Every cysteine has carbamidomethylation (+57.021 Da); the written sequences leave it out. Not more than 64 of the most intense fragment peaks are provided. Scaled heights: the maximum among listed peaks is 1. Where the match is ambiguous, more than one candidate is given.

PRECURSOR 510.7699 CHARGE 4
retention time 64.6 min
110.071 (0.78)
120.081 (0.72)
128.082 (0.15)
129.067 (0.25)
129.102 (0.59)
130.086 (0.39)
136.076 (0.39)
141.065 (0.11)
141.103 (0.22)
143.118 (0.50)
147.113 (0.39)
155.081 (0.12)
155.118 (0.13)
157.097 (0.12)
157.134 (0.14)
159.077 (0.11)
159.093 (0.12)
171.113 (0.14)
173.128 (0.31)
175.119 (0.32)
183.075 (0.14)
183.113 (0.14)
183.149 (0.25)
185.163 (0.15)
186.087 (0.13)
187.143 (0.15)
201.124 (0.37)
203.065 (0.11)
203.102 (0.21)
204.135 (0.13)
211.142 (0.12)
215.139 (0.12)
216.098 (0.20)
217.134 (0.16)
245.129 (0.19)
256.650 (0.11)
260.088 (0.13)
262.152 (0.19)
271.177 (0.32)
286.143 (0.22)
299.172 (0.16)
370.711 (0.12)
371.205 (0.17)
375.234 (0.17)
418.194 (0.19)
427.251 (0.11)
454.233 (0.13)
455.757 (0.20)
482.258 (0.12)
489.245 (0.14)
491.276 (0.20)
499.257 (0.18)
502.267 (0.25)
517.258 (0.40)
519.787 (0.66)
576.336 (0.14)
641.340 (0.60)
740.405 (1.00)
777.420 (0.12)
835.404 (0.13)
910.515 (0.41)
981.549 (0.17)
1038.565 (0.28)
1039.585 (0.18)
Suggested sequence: TTTNVLGDSLGAGIVEHLSR - 90%
Modified residues: none
Share of listed intensity explained: 59%
Precursor neutral mass: 2039.050 Da
Peak annotations: 110.071 -> Imm-H | 129.067 -> int. GA | 143.118 -> int. LG-CO | 171.113 -> int. LG | 173.128 -> int. SL-CO | 175.119 -> y(1) | 183.113 -> int. SL-H2O | 186.087 -> int. GAG | 201.124 -> int. SL | 203.065 -> int. DS | 203.102 -> b(2) | 216.098 -> int. TN | 245.129 -> y(2)-NH3 | 256.650 -> y(4)++ | 260.088 -> int. GDS | 262.152 -> y(2) | 286.143 -> b(3)-H2O | 299.172 -> int. LGAG | 370.711 -> y(6)++ | 375.234 -> y(3) | 418.194 -> b(4) | 427.251 -> y(7)++ | 455.757 -> y(8)++ | 491.276 -> y(9)++ | 499.257 -> b(5)-H2O | 517.258 -> b(5) | 519.787 -> y(10)++ | 576.336 -> y(11)++ | 641.340 -> y(5) | 740.405 -> y(6) | 910.515 -> y(8) | 981.549 -> y(9) | 1038.565 -> y(10)

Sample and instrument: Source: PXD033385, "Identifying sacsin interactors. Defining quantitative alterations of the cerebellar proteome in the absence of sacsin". The study's record names Homo sapiens and Mus musculus. Recorded for this sample: strain: C57BL/6; material: cerebellum; genotype: Sacs knockout; extract: whole tissue lysate (8 M urea); method: Orbitrap Exploris 480. Digested with trypsin. For these spectra the fragmentation method was HCD.